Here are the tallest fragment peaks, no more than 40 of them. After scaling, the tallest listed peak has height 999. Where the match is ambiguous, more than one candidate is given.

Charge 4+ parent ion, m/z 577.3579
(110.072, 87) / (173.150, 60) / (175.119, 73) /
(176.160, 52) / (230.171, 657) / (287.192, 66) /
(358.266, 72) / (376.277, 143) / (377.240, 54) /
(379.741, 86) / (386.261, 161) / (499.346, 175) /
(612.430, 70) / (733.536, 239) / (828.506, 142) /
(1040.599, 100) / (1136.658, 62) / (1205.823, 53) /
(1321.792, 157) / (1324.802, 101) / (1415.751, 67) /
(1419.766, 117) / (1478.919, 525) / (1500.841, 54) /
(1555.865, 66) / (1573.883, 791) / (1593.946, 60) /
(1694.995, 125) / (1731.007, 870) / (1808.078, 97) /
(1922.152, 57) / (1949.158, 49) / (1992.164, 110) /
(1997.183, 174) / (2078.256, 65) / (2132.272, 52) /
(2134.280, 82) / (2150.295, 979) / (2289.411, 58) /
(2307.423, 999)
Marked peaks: y1 = 376.277 | y2 = 733.536 | y4 = 1205.823 | y7 = 1478.919 | y8 = 1593.946 | y9 = 1694.995 | y10 = 1808.078 | b1 = 287.192 | b2 = 386.261 | b3 = 499.346 | b4 = 612.430 | b6 = 828.506 | b11 = 1573.883 | b11-H2O = 1555.865 | a2 = 358.266 | whole tag = 230.171
Putative peptide: [TMT6plex]-GVLLTDGSEK[TMT6plex]DK[TMT6plex]K[TMT6plex]
Assignment confidence: 99%
Other candidates: n/a
Formula: C91[13C]16H184N20[15N]4O30 | Theoretical neutral mass: 2305.4028 Da | Error: -0.1 ppm | Protein match: SWI/SNF-related matrix-associated actin-dependent regulator of chromatin subfamily A member 4 (SMARCA4, P51532) | Residues: 1015-1027 | Observed mass: 2305.402 Da

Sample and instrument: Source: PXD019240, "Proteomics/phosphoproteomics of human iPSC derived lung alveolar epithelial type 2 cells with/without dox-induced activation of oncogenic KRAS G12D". Derived from Homo sapiens. The sample: strain: iPSC line with NKX2-1 GFP and SFTPC tdTomato reporters; material: iPSC-derived alveolar epithelial type 2 cells; genotype: doxycycline-inducible KRAS G12D in AAVS1; extract: whole proteome; tmt mix: doxycycline vs vehicle. Enzyme: trypsin. Instrument for these spectra: Q Exactive HF-X. Peaks come from MaxQuant's processed lists, in which most multiply charged fragments are given as 1+.